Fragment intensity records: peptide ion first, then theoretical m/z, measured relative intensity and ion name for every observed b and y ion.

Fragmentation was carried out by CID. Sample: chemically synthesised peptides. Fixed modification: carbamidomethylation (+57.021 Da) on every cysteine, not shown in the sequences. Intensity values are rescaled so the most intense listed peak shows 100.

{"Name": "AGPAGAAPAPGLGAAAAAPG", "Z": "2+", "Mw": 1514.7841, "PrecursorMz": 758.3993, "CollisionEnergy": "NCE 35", "x": [244.129, 315.166, 354.177, 386.203, 425.214, 457.241, 496.251, 528.278, 585.299, 593.304, 664.341, 698.383, 818.416, 852.457, 923.495, 931.500, 988.521, 1020.547, 1059.558, 1091.584, 1130.595, 1162.621, 1201.632, 1272.670], "abundance": [25, 7, 1, 1, 7, 2, 5, 2, 1, 11, 12, 2, 2, 15, 15, 2, 2, 8, 3, 9, 4, 3, 16, 100], "ann": ["y3", "y4", "b5", "y5", "b6", "y6", "b7", "y7", "y8", "b8", "b9", "y9", "b11", "y11", "y12", "b12", "b13", "y13", "b14", "y14", "b15", "y15", "b16", "b17"]}

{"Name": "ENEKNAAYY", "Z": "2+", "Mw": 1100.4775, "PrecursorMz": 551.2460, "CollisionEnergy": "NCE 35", "x": [182.081, 345.145, 379.177, 416.182, 429.703, 460.709, 486.725, 487.219, 501.230, 686.310, 757.348, 920.411, 972.442], "abundance": [100, 90, 3, 39, 16, 65, 6, 6, 10, 10, 29, 87, 3], "ann": ["y1", "y2", "b7^2+", "y3", "y7^2+", "b8^2+", "y8^2+", "y4", "b4", "b6", "b7", "b8", "y8"]}

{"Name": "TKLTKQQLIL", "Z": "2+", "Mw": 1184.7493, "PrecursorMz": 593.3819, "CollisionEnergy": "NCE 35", "x": [230.150, 245.186, 343.234, 358.270, 371.745, 414.751, 444.282, 471.293, 478.811, 486.329, 527.835, 542.858, 572.377, 614.387, 700.435, 742.482, 828.494, 843.530, 941.578, 956.614, 1054.662], "abundance": [6, 4, 4, 1, 1, 2, 9, 17, 5, 3, 100, 7, 8, 2, 3, 7, 4, 8, 10, 17, 2], "ann": ["b2", "y2", "b3", "y3", "y6^2+", "b7^2+", "b4", "b8^2+", "y8^2+", "y4", "b9^2+", "y9^2+", "b5", "y5", "b6", "y6", "b7", "y7", "b8", "y8", "b9"]}

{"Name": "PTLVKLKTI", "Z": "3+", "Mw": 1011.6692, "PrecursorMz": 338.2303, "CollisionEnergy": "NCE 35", "x": [132.102, 181.126, 199.108, 233.150, 237.668, 270.181, 301.715, 312.192, 326.723, 351.250, 361.245, 390.771, 407.792, 411.260, 441.295, 458.315, 474.329, 539.355, 602.424, 652.439, 701.492], "abundance": [10, 6, 16, 18, 41, 7, 24, 32, 26, 6, 24, 47, 53, 37, 72, 100, 59, 12, 15, 3, 9], "ann": ["y1", "y3^2+", "b2", "y2", "y4^2+", "b5^2+", "y5^2+", "b3", "b6^2+", "y6^2+", "y3", "b7^2+", "y7^2+", "b4", "b8^2+", "y8^2+", "y4", "b5", "y5", "b6", "y6"]}

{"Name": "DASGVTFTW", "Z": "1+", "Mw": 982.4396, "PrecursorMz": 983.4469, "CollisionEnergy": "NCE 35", "x": [306.145, 430.193, 453.213, 531.241, 554.261, 653.329, 678.309, 710.351, 779.357, 797.383], "abundance": [5, 6, 2, 12, 16, 1, 50, 5, 100, 14], "ann": ["y2", "b5", "y3", "b6", "y4", "y5", "b7", "y6", "b8", "y7"]}

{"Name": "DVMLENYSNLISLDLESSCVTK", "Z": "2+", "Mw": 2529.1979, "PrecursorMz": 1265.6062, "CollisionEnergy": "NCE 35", "x": [459.227, 507.260, 588.270, 594.292, 681.324, 702.313, 810.366, 865.376, 923.450, 952.408, 1036.496, 1038.477, 1066.451, 1093.038, 1151.561, 1158.558, 1179.535, 1208.093, 1238.593, 1292.619, 1351.677, 1379.651, 1464.761, 1492.735, 1578.804, 1607.762, 1665.836, 1720.846, 1828.900, 1849.889, 1942.943], "abundance": [1, 2, 2, 4, 14, 2, 10, 9, 13, 4, 2, 53, 2, 3, 15, 8, 24, 1, 100, 23, 28, 4, 8, 11, 9, 3, 13, 3, 4, 4, 5], "ann": ["b4", "y4", "b5", "y5", "y6", "b6", "y7", "b7", "y8", "b8", "y18^2+", "y9", "b9", "y19^2+", "y10", "y20^2+", "b10", "y21^2+", "y11", "b11", "y12", "b12", "y13", "b13", "y14", "b14", "y15", "b15", "y16", "b16", "y17"]}

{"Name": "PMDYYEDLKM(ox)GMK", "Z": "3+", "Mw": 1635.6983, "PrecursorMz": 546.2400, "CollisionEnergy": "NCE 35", "x": [229.101, 305.656, 344.127, 362.198, 419.712, 482.210, 484.233, 507.191, 565.765, 610.305, 647.296, 651.773, 670.254, 680.283, 704.810, 723.389, 745.804, 770.330, 799.297, 838.416, 914.324, 967.459, 1027.408], "abundance": [6, 2, 6, 41, 6, 17, 3, 4, 6, 7, 18, 1, 5, 12, 100, 4, 1, 51, 5, 3, 20, 1, 1], "ann": ["b2", "y5^2+", "b3", "y6^2+", "y7^2+", "y4", "y8^2+", "b4", "y9^2+", "y5", "y10^2+", "b10^2+", "b5", "b11^2+", "y11^2+", "y6", "b12^2+", "y12^2+", "b6", "y7", "b7", "y8", "b8"]}